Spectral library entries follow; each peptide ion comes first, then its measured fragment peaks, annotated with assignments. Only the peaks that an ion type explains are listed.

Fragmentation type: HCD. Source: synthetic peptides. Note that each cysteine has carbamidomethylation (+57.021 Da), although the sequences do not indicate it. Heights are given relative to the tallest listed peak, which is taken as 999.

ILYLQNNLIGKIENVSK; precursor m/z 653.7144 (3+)
129.1023;192 <y(1)-H2O+>
130.0864;61 <y(1)-NH3+>
136.0757;697 <immonium Y>
147.1129;111 <y(1)+>
186.1236;108 <internal GK>
199.1804;999 <a(2)+>
216.1342;68 <y(2)-H2O+>
227.1753;487 <b(2)+>
229.0934;136 <internal NN>
234.1447;350 <y(2)+>
242.1495;117 <internal LQ>
243.1092;86 <internal QN>
249.1595;516 <internal LY-CO>
277.1542;213 <internal LY>
299.2060;37 <internal IGK>
333.2136;62 <y(3)+>
342.1774;158 <internal NNL>
390.2388;85 <b(3)+>
405.2135;66 <internal YLQ>
428.2500;49 <internal GKIE>
447.2564;145 <y(4)+>
455.2621;37 <internal NNLI>
456.2456;50 <internal IENV>
470.2350;115 <internal LQNN>
576.2974;186 <y(5)+>
689.3830;181 <y(6)+>
720.3992;92 <y(13)-NH3++>
728.3919;43 <b(6)-NH3+>
817.4734;52 <y(7)+>
856.4894;36 <y(8)-H2O+>
857.4754;54 <y(8)-NH3+>
874.4987;405 <y(8)+>
987.5836;222 <y(9)+>
1100.6719;75 <y(10)+>
1214.7135;42 <y(11)+>
1328.7426;59 <y(12)+>
Probability: 99%